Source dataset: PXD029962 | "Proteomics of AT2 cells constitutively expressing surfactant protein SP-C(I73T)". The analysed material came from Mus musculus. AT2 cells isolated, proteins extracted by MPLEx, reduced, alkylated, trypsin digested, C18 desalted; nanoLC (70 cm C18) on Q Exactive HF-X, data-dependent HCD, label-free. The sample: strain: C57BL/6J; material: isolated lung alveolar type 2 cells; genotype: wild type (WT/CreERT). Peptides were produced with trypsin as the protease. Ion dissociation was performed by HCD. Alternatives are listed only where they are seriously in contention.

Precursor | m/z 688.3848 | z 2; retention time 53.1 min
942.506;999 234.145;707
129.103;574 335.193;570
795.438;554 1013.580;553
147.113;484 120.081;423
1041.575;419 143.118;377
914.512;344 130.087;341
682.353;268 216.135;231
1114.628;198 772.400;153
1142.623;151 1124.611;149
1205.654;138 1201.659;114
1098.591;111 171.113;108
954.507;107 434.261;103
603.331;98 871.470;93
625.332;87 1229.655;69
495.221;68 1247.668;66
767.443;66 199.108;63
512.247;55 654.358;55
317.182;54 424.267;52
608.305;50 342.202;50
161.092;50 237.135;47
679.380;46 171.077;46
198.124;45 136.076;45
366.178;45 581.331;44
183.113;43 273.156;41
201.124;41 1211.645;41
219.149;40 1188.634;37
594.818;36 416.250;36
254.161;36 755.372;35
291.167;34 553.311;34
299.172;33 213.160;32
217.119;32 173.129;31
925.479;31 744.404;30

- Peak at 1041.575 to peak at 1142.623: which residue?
  The observed gap, 101.048, agrees with the residue mass of threonine (T), 101.048.

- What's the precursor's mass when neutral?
  1374.755 Da = 2 × (m/z − 1.00728).

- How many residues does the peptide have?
  A total of 12 residues.

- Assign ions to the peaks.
  147.113 -> y1, 234.145 -> y2, 335.193 -> y3, 434.261 -> y4, 581.331 -> y5, 1205.654 -> y10, 603.331 -> y10++, 171.113 -> b2, 424.267 -> b4, 553.311 -> b5, 682.353 -> b6, 795.438 -> b7, 942.506 -> b8, 1041.575 -> b9, 1142.623 -> b10, 1229.655 -> b11, 129.103 -> y1-H2O, 130.087 -> y1-NH3, 216.135 -> y2-H2O, 217.119 -> y2-NH3, 317.182 -> y3-H2O, 416.250 -> y4-H2O, 1188.634 -> y10-NH3, 594.818 -> y10-NH3++, 925.479 -> b8-NH3, 1124.611 -> b10-H2O, 1211.645 -> b11-H2O, 143.118 -> a2, 654.358 -> a6, 767.443 -> a7, 914.512 -> a8, 1013.580 -> a9, 1114.628 -> a10, 1201.659 -> a11, 679.380 -> p-H2O++, 173.129 -> int VT-CO, 183.113 -> int VT-H2O, 201.124 -> int VT, 254.161 -> int PR, 512.247 -> int PREE, 625.332 -> int PREEL, 772.400 -> int PREELF, 120.081 -> immonium F

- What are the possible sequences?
  AVPREELFVTSK (secure, 99%)

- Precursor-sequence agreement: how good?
  Calc. m/z 688.3826, error +3.1 ppm.